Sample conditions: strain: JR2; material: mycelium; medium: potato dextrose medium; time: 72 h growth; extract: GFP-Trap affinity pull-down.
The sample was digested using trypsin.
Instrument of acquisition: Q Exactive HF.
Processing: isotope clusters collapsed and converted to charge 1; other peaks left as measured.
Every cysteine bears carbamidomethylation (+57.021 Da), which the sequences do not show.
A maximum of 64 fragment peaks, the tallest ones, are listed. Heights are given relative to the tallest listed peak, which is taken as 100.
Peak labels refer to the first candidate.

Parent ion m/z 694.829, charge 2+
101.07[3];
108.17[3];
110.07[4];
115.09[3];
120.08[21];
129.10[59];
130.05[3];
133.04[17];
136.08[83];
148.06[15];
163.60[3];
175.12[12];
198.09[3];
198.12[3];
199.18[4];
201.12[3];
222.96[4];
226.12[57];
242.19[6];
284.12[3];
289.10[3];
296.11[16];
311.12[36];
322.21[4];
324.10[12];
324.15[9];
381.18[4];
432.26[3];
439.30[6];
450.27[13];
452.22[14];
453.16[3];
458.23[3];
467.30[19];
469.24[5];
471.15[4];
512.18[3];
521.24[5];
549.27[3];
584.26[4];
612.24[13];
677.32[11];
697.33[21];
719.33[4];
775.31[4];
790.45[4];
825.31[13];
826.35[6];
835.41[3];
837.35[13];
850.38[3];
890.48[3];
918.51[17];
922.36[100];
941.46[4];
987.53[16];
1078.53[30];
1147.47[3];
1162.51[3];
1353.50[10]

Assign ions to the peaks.
148.06 y1 | 311.12 y2 | 471.15 y3 | 825.31 y7 | 922.36 y8 | 1147.47 y10 | 242.19 b2 | 467.30 b4 | 790.45 b7 | 918.51 b9 | 1078.53 b10 | 130.05 y1-H2O | 322.21 b3-NH3 | 450.27 b4-NH3 | 439.30 a4 | 198.12 internal-PQ-CO | 226.12 internal-PQ | 284.12 internal-PEG | 289.10 internal-GAC | 296.11 internal-CY-CO | 324.10 internal-CY | 324.15 internal-PPE | 381.18 internal-PPEG | 452.22 internal-QPPE | 612.24 internal-PPEGAC | 101.07 imm Q | 133.04 imm C(cam) | 136.08 imm Y

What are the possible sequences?
KIPQPPEGACYE
Confidence: 99%
Lower-ranked matches: -

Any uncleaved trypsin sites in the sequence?
1 skipped, after K1.

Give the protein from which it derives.
Uncharacterized protein (BJF96_g8061, A0A2J8DFC5), residues 131 to 142.

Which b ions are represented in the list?
b2, b4, b7, b9 and b10.

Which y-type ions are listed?
y1, y2, y3, y7, y8 and y10.